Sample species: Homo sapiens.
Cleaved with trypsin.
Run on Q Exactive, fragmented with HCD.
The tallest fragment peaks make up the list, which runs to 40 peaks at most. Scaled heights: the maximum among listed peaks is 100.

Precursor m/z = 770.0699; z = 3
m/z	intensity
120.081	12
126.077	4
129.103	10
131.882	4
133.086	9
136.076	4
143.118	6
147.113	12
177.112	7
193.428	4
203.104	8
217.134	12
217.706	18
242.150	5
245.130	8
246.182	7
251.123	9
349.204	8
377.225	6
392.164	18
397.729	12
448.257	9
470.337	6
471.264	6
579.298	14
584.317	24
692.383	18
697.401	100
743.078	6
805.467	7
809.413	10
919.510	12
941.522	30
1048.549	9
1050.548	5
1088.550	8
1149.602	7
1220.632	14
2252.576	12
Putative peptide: [+57.0215]-IRQELPFM[+15.9949]ATENIIMAMVK
How sure: 70%
Other candidates: something unlisted (30%)
Neutral mass: 2307.188 Da
Interpreted peaks:
- imm. F, 120.081
- y1-18, 129.103
- a1, 143.118
- y1, 147.113
- internal-PF-28, 217.134
- internal-PF, 245.130
- y2, 246.182
- b5^2, 349.204
- y3, 377.225
- internal-PFM[+15.9949], 392.164
- b6^2, 397.729
- y4, 448.257
- b7^2, 471.264
- y5, 579.298
- b4, 584.317
- y6, 692.383
- b5, 697.401
- y7, 805.467
- y8, 919.510
- b7, 941.522
- y9, 1048.549
- b8, 1088.550
- y10, 1149.602
- y11, 1220.632